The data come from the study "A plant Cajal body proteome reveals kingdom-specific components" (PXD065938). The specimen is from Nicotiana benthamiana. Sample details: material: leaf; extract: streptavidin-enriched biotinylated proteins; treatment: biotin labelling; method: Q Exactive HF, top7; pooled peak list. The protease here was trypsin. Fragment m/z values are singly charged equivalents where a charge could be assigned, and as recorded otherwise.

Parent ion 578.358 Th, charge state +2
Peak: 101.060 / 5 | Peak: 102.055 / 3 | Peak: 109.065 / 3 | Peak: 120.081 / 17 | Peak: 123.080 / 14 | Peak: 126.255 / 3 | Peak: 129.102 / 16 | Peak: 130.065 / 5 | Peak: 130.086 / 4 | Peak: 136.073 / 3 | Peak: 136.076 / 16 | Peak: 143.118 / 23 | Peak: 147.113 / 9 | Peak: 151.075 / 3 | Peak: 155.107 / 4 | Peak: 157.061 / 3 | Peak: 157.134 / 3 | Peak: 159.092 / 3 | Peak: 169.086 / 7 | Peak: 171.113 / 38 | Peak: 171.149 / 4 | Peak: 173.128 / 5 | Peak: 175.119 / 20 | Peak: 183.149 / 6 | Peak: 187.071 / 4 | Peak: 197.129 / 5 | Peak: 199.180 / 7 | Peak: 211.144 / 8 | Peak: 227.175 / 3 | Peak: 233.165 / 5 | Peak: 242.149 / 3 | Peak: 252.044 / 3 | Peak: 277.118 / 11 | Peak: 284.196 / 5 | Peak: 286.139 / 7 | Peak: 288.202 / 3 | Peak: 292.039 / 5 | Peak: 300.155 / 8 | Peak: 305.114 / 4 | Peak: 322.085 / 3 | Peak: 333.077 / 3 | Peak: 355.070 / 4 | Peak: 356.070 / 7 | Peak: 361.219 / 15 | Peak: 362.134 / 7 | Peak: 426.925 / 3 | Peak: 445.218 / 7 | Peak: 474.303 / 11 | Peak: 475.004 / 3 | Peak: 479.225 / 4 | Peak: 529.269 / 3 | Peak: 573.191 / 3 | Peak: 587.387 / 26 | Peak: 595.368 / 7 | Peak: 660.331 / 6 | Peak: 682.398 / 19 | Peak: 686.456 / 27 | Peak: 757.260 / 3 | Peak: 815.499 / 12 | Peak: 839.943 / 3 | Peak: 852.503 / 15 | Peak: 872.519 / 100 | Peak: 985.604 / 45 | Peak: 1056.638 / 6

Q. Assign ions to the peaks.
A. 175.12 is y1+; 361.22 is y3+; 474.30 is y4+; 587.39 is y5+; 686.46 is y6+; 815.50 is y7+; 872.52 is y8+; 985.60 is y9+; 1056.64 is y10+; 171.11 is b2+; 284.20 is b3+; 143.12 is a2+; 187.07 is internal GQ(+0.98); 199.18 is internal LL-CO; 227.18 is internal LL; 242.15 is internal AIG; 286.14 is internal GQ(+0.98)V; 300.16 is internal IGQ(+0.98)

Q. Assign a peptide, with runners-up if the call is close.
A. VAIGQ(+0.98)VLLSVR - high, 99%

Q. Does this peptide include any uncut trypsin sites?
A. Count: 0.

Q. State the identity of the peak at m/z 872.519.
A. The peak at m/z 872.519 is the ion y8+, which here means the last 8 residues (GQVLLSVR), charge 1+.

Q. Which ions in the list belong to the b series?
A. b2 and b3.